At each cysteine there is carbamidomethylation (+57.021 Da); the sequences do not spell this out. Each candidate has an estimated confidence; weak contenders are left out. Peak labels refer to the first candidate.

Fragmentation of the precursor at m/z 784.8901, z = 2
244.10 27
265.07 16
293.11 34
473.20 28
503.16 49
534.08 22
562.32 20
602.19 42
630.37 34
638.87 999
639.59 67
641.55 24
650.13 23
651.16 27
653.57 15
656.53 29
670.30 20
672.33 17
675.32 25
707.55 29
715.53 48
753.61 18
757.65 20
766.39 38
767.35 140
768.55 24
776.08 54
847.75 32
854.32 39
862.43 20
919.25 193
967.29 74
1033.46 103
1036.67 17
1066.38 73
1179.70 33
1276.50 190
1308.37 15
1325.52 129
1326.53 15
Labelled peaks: 638.87: y11(2+) | 919.25: y8 | 1276.50: y11 | 1325.52: b11 | 967.29: b8 | 1066.38: y9 | 503.16: b4 | 602.19: y5 | 854.32: b7 | 293.11: b2 | 1179.70: y10 | 473.20: y4 | 244.10: y2 | 650.13: b5 | 862.43: y7 | 265.07: a2 | 1326.53: b11 M+1
Ranking:
- YEPLFGFLENDPK	0.99
Modifications: none | Chemical formula: C75H105N15O22 | Calculated mass: 1567.7559 Da | Precursor mass error: +6.2 ppm | Explained intensity: 70% | Bonds covered: 9 of 12 | Source protein: Isoleucine--tRNA ligase (ileS, A0A136WBT4) | Protein positions: 286-298 | Protein's organism: Anaerotignum neopropionicum | Neutral mass: 1567.766 Da

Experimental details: The study covers Acetobacterium wieringae and Anaerotignum neopropionicum DSM 3847. Sample conditions: strain: Acetobacterium wieringae strain JM + Anaerotignum neopropionicum DSM 3847; material: cell pellet; treatment: carbon monoxide with 20 mM acetate; medium: basal medium with 1 mM formate, 0.1 g/L yeast extract, 20 mM acetate, CO/N2/CO2 (50:30:20) headspace; time: day 15; extract: SDS lysate, in-gel trypsin digest; fraction: gel slice 1. Protein digestion was performed with trypsin. Run on LTQ Orbitrap, fragmented with CID. The fragment scans are low resolution (about ±0.5 m/z).